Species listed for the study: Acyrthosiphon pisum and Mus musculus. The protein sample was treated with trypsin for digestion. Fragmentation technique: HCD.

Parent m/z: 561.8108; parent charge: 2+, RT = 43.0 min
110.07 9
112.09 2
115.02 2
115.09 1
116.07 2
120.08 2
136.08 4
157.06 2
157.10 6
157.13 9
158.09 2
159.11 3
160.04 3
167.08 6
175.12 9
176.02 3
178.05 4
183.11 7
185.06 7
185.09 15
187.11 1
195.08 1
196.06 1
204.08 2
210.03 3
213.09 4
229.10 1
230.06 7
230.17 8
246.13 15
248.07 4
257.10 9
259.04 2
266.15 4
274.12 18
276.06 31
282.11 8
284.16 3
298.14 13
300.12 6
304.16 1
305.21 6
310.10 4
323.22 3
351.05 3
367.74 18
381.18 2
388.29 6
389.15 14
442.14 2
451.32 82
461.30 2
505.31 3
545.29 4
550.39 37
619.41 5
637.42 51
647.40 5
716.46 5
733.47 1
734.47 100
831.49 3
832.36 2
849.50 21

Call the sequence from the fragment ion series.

The neutral mass calculated from the precursor m/z 561.8108 and charge 2+ is 1121.607 Da.

y ladder (C-terminus first), start = water + proton (19.018):
y1 451.32: +432.30 = K(+304.21)
y2 550.39: +99.07 = V
y3 637.42: +87.03 = S
y4 734.47: +97.05 = P
y5 849.50: +115.03 = D
MH+ - last y ion: 273.11 = a mass that would fit C(+57.02) + L/I, or S + W

b ions: N-terminus first, starting mass one proton (1.007):
b2 274.12: +273.11 = a mass that would fit C(+57.02) + L/I, or S + W
b3 389.15: +115.03 = D

The steps fix [273.11 Da]DPSVK[TMTpro], where a mass stands for residues that they leave open.

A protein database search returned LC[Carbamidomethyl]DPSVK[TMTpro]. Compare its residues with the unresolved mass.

LC[Carbamidomethyl] weighs 273.115, for the gap of 273.11.
Peptide mass: 1121.608 Da (calculated).

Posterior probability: 98%
Assignments:
157.10,internal PS-CO
159.11,internal SV-CO
167.08,internal PS-H2O
185.09,internal PS
187.11,internal SV
213.09,internal DP
246.13,a(2)
248.07,internal C[Carbamidomethyl]D-CO
266.15,internal PSV-H2O
274.12,b(2)
276.06,internal C[Carbamidomethyl]D
282.11,internal DPS-H2O
284.16,internal PSV
300.12,internal DPS
305.21,intact tag
367.74,y(4)^2
389.15,b(3)
451.32,y(1)
550.39,y(2)
619.41,y(3)-H2O
637.42,y(3)
716.46,y(4)-H2O
734.47,y(4)
831.49,y(5)-H2O
849.50,y(5)